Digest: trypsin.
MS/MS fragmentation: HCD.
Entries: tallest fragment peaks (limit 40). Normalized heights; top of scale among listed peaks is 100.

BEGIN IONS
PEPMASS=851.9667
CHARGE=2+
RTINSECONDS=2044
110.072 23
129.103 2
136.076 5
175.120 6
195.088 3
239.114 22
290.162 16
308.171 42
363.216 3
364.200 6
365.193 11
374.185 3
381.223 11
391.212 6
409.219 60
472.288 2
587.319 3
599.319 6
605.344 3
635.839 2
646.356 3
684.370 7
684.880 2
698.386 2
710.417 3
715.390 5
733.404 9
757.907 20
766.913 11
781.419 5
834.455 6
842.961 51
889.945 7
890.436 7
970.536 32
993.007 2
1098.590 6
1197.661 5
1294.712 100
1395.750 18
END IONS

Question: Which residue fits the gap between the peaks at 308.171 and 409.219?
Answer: A gap of 101.048 fits threonine (T), residue mass 101.048.

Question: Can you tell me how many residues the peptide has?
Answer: Peptide length = 16 residues.

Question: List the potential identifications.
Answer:
1. GLHTPVQPLNSSPSLR, 99%

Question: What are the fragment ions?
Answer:
110.072,immonium H
175.120,y1
239.114,internal HT
290.162,b3-H2O
308.171,b3
381.223,a4
391.212,b4-H2O
409.219,b4
472.288,y4
605.344,b6
646.356,y6
698.386,y13++
715.390,b7-H2O
733.404,b7
757.907,y14-H2O++
766.913,y14++
842.961,parent-H2O++
970.536,y9
1098.590,y10
1197.661,y11
1294.712,y12
1395.750,y13

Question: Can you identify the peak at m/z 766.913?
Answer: m/z 766.913 is y14++: the last 14 residues (HTPVQPLNSSPSLR), charge 2+.

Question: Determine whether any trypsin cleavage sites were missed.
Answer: None present.